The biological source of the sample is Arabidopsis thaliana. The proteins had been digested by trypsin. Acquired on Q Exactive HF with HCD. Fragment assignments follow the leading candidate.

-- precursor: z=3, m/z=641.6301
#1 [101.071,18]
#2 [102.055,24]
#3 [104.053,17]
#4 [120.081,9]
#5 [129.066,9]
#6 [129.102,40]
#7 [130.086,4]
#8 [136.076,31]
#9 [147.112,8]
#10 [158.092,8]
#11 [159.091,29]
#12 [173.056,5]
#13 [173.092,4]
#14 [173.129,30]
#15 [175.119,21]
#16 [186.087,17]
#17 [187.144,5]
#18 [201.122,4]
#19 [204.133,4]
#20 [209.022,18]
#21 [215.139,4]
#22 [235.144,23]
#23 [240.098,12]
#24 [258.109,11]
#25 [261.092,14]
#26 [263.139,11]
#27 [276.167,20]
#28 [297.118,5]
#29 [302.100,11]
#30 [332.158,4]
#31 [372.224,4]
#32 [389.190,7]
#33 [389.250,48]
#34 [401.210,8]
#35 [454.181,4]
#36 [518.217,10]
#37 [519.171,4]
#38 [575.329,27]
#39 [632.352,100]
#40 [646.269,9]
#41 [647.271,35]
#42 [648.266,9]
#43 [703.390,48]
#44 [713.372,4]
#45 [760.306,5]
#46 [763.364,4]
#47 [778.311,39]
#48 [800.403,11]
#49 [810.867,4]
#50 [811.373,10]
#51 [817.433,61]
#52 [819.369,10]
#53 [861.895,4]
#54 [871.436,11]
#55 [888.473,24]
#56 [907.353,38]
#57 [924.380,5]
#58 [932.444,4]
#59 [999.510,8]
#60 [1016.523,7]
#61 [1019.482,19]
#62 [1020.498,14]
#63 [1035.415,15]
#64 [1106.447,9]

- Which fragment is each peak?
  y1+ +R 175.119, y2+ +T 276.167, y3+ +L 389.250, y4+ +W 575.329, y5+ +G 632.352, y6+ +A 703.390, y7+ +N 817.433, y8+ +A 888.473, y9+ +Q 1016.523, b3+ +KME 389.190, b5+ +EE 647.271, b6+ +M 778.311, b7+ +E 907.353, b7++ 454.181, b8+ +Q 1035.415, b9+ +A 1106.447, b11++ +NA 646.269, y1-NH3+ 158.092, y3-NH3+ 372.224, y7-NH3+ 800.403, y8-NH3+ 871.436, y9-NH3+ 999.510, b6-H2O+ 760.306, int. AG 129.066, int. AN 186.087, int. LT-CO 187.144, int. LT 215.139, int. EQ-H2O 240.098, int. EQ 258.109, int. ME 261.092, imm. Q 101.071, imm. E 102.055, imm. M 104.053, imm. W 159.091

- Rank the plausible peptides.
  KMEEEMEQANAGWLTR (0.99)

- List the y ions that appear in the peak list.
  y1, y2, y3, y4, y5, y6, y7, y8 and y9.

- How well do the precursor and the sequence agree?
  Taking 641.6294 as the calculated m/z, the error equals +1.2 ppm.